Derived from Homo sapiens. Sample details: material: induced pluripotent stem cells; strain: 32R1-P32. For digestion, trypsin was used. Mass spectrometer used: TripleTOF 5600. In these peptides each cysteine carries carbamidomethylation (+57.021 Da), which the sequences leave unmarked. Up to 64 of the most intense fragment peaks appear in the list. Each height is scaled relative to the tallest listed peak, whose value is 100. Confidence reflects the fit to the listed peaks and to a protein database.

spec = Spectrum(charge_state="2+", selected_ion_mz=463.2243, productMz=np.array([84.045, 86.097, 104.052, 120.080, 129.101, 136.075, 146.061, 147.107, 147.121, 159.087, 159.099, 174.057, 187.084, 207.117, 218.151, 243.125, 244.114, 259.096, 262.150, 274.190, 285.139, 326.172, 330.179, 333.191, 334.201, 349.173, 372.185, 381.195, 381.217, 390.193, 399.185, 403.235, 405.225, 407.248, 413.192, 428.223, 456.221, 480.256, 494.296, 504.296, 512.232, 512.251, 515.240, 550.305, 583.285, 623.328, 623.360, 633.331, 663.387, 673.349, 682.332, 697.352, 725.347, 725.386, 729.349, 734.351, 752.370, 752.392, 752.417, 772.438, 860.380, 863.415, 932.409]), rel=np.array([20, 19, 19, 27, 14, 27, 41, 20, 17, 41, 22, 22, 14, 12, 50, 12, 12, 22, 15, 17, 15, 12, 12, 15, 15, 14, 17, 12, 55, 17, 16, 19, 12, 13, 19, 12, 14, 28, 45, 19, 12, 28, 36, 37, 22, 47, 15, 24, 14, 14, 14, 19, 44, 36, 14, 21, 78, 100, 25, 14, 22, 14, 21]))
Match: (+42.01)-MEEIYAK
ID confidence: 90%
Other possibilities: n/a
Bonds covered: 5 of 6
Source protein: Nucleoporin Nup43 (NUP43, Q8NFH3)
Residues: 1-7
Labelled peaks: 84.045 imm E-18, 86.097 imm L/I, 104.052 imm M, 129.101 y1-18, 136.075 imm Y, 146.061 a1, 174.057 b1, 218.151 y2, 381.217 y3, 494.296 y4, 623.328 y5, 752.392 y6